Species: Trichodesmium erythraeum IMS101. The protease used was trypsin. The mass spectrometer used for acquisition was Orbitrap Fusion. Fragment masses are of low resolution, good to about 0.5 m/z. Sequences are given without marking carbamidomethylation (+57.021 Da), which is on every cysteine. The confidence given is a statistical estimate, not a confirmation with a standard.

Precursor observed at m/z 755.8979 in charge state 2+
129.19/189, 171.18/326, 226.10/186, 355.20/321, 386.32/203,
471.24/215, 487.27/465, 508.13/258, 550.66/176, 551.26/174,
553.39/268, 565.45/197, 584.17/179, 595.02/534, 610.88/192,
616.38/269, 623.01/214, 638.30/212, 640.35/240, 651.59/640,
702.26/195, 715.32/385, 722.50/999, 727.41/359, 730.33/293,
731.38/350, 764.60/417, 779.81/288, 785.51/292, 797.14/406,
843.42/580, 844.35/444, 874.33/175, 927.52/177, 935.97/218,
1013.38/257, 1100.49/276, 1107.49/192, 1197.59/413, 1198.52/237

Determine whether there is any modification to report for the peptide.
Modifications to report: none.

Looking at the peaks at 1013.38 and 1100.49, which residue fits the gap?
Delta = 87.11; match: serine (S) (residue mass 87.03).

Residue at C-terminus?
R (arginine).

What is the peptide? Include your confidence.
VVDPSGIIQDTPNR
Confidence: secure

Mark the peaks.
386.32 y(3)
487.27 y(4)
730.33 y(6)
843.42 y(7)
1013.38 y(9)
1100.49 y(10)
550.66 y(10)^2
1197.59 y(11)
584.17 y(5)-18
1107.49 b(11)-18
171.18 a(2)
640.35 a(7)
1198.52 y(11) M+1

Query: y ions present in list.
y3, y4, y6, y7, y9, y10 and y11.